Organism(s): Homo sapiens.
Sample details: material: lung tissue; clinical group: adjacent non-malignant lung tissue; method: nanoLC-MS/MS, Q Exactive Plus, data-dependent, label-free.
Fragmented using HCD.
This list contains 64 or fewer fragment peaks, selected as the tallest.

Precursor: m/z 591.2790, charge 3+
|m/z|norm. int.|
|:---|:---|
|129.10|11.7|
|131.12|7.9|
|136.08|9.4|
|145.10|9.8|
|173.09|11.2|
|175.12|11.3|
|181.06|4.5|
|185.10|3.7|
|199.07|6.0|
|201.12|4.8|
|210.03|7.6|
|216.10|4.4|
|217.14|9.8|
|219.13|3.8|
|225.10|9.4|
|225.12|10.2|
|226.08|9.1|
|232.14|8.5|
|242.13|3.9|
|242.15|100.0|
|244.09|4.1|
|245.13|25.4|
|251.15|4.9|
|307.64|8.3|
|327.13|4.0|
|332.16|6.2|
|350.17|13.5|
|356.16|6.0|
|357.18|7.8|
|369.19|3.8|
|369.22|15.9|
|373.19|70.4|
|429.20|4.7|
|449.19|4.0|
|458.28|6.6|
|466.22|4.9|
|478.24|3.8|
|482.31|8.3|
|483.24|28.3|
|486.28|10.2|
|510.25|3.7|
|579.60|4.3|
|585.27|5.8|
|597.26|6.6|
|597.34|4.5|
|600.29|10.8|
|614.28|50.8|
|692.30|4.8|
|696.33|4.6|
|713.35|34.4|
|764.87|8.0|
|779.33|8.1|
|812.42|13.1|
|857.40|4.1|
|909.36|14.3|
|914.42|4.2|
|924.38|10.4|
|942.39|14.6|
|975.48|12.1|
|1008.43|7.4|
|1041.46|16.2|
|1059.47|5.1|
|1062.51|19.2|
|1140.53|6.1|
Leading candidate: ENTDLHSYVVMNHGR (near certain, 99%)
Modifications: none
Molecular formula: C74H114N24O25S
Theoretical neutral mass: 1770.8108 Da
Precursor error: +2.5 ppm
Cleavages seen: 11 of 14
Stretches of unproven order: E1-N2, T3-L5
Interpreted peaks: y5 614.28; y6 713.35; y4 483.24; y9 1062.51; b9-H2O 1041.46; b8-H2O 942.39; y7 812.42; y8 975.48; y1 175.12; y10++ 600.29; internal HS 225.10; imm Y 136.08; b2-H2O 226.08; y2 232.14; y5++ 307.64; b7-H2O 779.33; y13++ 764.87; y6++ 357.18; y5-NH3 597.26; b10-H2O 1140.53; prec-H2O+++ 585.27; b9 1059.47; internal LH 251.15; y4-NH3 466.22; b6-H2O 692.30; y6-NH3 696.33; a2 216.10; b2 244.09; b3-H2O 327.13; y13+++ 510.25; y3++ 185.10